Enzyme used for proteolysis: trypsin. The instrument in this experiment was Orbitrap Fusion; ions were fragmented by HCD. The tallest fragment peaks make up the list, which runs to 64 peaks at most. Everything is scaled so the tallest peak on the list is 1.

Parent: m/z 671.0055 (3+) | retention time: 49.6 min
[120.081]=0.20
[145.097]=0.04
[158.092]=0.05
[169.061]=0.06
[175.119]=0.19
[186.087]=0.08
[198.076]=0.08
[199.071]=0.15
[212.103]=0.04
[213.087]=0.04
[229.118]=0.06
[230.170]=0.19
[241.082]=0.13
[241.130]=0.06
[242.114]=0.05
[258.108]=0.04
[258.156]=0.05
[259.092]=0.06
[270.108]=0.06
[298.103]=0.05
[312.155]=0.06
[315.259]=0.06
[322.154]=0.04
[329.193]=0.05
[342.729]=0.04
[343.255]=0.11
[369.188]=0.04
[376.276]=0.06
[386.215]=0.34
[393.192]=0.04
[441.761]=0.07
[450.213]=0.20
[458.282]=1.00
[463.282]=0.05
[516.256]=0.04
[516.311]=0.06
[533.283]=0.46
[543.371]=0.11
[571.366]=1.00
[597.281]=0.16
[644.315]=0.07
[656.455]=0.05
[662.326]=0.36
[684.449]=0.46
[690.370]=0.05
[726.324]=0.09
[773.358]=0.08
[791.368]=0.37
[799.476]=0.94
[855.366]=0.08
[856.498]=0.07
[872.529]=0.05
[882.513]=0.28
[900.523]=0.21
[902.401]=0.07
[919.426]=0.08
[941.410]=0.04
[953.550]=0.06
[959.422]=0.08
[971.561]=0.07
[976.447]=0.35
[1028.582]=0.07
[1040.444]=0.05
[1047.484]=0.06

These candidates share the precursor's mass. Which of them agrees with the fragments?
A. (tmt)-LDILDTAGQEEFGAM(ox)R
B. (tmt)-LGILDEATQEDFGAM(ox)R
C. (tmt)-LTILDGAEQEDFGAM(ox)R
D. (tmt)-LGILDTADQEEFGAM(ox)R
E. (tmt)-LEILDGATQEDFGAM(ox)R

Answer: A
Totals of matched b and y ions: 16 for A, 6 for B, 6 for C, 9 for D and 6 for E.

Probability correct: 99%
Assigned peaks: b3 571.366 | b2 458.282 | b5 799.476 | b4 684.449 | y5-CH4SO 533.283 | y7-CH4SO 791.368 | y6-CH4SO 662.326 | y9-CH4SO 976.447 | y4-CH4SO 386.215 | b6-H2O 882.513 | b6 900.523 | imm. F 120.081 | y4 450.213 | intact tag 230.170 | y1 175.119 | y5 597.281 | internal EE-H2O 241.082 | b1 343.255 | a3 543.371 | y6 726.324 | internal GQ 186.087 | y7 855.366 | y8-CH4SO 919.426 | b7 971.561 | b8 1028.582 | b7-H2O 953.550 | internal DI 229.118 | a1 315.259 | y10-CH4SO 1047.484 | internal EE 259.092 | y3-CH4SO 329.193 | y9 1040.444 | a4 656.455 | y2-CH4SO 258.156 | y1-NH3 158.092 | a6 872.529 | y3 393.192 | y2 322.154 | internal QE 258.108